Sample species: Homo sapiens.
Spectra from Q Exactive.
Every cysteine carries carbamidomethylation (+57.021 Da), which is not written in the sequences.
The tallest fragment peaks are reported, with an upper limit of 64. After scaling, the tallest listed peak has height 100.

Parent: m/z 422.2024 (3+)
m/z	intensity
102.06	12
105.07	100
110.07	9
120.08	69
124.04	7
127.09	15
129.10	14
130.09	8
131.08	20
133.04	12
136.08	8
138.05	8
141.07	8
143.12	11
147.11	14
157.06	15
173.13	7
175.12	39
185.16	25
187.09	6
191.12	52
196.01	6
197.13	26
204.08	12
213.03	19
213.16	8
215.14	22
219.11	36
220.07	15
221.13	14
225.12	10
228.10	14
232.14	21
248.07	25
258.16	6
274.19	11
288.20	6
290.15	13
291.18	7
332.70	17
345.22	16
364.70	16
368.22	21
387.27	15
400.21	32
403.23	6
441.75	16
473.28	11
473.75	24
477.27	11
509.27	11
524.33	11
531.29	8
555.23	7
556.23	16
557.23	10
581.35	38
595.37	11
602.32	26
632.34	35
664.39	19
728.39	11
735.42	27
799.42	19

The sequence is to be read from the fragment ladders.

With m/z 422.2024 and charge 3+, the precursor has a neutral mass of 1263.585 Da.

y-ion series, C-terminus onward, starting at 19.018 (water plus a proton):
y1 175.12: +156.10 = R
y2 274.19: +99.07 = V
y3 387.27: +113.08 = L/I
y4 524.33: +137.06 = H
y5 581.35: +57.02 = G
y6 728.39: +147.04 = M(+15.99)
y7 799.42: +71.03 = A
From the final y ion to the whole peptide (MH+): 465.17 = a gap, not read here

So far the sequence reads [465.17]AM[+15.9949]GHLVR, with masses in place of the unread parts. Read L as L or I.

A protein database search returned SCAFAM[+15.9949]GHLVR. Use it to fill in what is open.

SC[+57.0215]AF accounts for the 465.17 gap (calc. 465.168).
The peptide's calculated mass is 1263.585 Da.

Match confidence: almost certain
Ions assigned:
- 120.08: imm(F)
- 175.12: y1
- 581.35: y5
- 400.21: y7^2
- 735.42: y7-CH4SO
- 248.07: b2
- 473.75: y8^2
- 368.22: y7-CH4SO^2
- 664.39: y6-CH4SO
- 799.42: y7
- 332.70: y6-CH4SO^2
- 364.70: y6^2
- 441.75: y8-CH4SO^2
- 387.27: y3
- 220.07: a2
- 290.15: internal-AFA
- 133.04: imm(C(cam))
- 728.39: y6
- 477.27: y9-CH4SO^2
- 524.33: y4
- 509.27: y9^2
- 274.19: y2
- 110.07: imm(H)
- 291.18: y5^2